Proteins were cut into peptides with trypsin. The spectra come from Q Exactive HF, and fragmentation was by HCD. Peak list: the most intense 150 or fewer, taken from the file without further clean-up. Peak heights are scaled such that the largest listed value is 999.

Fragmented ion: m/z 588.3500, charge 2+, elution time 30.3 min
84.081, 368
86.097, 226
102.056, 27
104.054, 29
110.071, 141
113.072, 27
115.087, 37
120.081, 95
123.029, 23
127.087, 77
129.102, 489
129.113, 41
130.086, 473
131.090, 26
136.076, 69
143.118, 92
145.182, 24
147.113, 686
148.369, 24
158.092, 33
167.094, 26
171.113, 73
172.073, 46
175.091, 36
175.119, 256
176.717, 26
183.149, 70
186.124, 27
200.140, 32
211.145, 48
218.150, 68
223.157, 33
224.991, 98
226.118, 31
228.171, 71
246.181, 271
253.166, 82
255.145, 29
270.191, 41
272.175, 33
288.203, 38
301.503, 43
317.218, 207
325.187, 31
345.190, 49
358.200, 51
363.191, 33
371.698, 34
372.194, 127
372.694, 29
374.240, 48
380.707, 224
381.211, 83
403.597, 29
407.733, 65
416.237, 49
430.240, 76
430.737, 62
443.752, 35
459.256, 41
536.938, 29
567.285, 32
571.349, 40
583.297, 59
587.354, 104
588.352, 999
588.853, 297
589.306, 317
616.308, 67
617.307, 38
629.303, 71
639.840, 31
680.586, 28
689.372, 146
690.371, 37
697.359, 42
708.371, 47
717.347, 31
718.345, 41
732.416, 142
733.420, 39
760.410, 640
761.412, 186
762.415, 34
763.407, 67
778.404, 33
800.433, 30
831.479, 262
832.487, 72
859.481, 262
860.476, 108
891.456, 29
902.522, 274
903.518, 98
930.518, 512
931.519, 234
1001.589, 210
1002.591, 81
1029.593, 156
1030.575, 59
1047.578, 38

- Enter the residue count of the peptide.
  11 residues long.

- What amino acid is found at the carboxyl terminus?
  Lysine (K)

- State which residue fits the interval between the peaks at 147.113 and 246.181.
  Between the peaks lies a gap of 99.068, matching valine (V), for which the residue mass is 99.068.

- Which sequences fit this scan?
  IRGTFNAVAVK
Estimated confidence: 0.99

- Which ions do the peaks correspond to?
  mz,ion
84.081,immonium K-NH3
86.097,immonium L/I
120.081,immonium F
129.102,y1-H2O
129.113,immonium R
130.086,y1-NH3
131.090,y1-NH3 isotope
143.118,AV-CO internal
147.113,y1
171.113,AV internal
228.171,y2-H2O
246.181,y2
253.166,b2-NH3
270.191,b2
317.218,y3
345.190,b6++
371.698,b7-H2O++
372.194,b7-NH3++
372.694,b7-NH3++ isotope
380.707,b7++
381.211,b7++ isotope
416.237,y8-H2O++
430.240,b8++
588.352,p++
588.853,p++ isotope
689.372,b6
690.371,b6 isotope
732.416,a7
733.420,a7 isotope
760.410,b7
761.412,b7 isotope
762.415,b7 2nd isotope
831.479,y8-H2O
832.487,y8-H2O isotope
859.481,b8
902.522,a9
903.518,a9 isotope
930.518,b9
931.519,b9 isotope
1001.589,a10
1002.591,a10 isotope
1029.593,b10